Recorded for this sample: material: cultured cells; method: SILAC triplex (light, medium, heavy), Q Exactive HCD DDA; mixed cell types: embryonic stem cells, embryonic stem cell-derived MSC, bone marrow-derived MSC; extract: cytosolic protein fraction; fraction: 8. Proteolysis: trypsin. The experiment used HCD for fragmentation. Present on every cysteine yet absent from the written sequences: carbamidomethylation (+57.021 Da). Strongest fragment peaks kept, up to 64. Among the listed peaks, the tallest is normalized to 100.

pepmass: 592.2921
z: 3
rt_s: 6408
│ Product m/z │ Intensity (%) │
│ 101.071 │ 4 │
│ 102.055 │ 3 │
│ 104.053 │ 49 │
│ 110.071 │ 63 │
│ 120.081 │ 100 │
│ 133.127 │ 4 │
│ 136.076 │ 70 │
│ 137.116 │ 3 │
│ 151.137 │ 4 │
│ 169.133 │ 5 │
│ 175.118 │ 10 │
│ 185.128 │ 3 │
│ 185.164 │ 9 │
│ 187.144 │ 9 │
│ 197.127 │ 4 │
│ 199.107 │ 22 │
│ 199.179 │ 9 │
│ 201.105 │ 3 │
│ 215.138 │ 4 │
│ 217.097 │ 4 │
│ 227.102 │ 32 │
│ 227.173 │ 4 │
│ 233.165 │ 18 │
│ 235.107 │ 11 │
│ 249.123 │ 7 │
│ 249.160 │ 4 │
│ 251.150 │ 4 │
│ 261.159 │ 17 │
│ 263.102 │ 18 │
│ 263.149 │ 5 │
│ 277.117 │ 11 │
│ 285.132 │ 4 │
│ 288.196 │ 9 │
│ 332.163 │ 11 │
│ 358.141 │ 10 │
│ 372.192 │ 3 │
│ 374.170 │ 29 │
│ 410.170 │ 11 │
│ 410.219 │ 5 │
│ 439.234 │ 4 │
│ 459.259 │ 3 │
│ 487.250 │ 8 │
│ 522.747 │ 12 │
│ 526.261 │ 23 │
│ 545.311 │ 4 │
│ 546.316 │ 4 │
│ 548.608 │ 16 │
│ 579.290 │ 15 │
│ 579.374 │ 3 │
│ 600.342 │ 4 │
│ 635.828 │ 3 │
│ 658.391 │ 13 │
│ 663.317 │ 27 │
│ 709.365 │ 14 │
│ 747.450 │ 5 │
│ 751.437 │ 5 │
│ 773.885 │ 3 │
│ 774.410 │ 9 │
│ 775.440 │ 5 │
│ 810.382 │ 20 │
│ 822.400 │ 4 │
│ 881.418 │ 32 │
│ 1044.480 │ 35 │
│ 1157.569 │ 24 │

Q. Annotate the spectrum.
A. 102.055 imm. E; 104.053 imm. M; 110.071 imm. H; 120.081 imm. F; 136.076 imm. Y; 175.118 y1; 199.107 int(PE-CO); 199.179 int(IL-CO); 201.105 a2; 227.102 int(PE); 227.173 int(IL); 233.165 int(FI-CO); 235.107 int(YA); 249.123 int(EF-CO); 261.159 int(FI); 277.117 int(EF); 285.132 int(FH); 332.163 y5 2+; 358.141 b3; 374.170 int(PEF); 439.234 y3; 487.250 int(PEFI); 522.747 y8 2+; 526.261 y4; 548.608 y13 3+; 579.290 y9 2+; 635.828 y10 2+; 663.317 y5; 709.365 y11 2+; 773.885 y12 2+; 810.382 y6; 822.400 y13 2+; 881.418 y7; 1044.480 y8; 1157.569 y9

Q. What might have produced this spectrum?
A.
#1 MPEFILYAFHSTYR (confidence 0.99)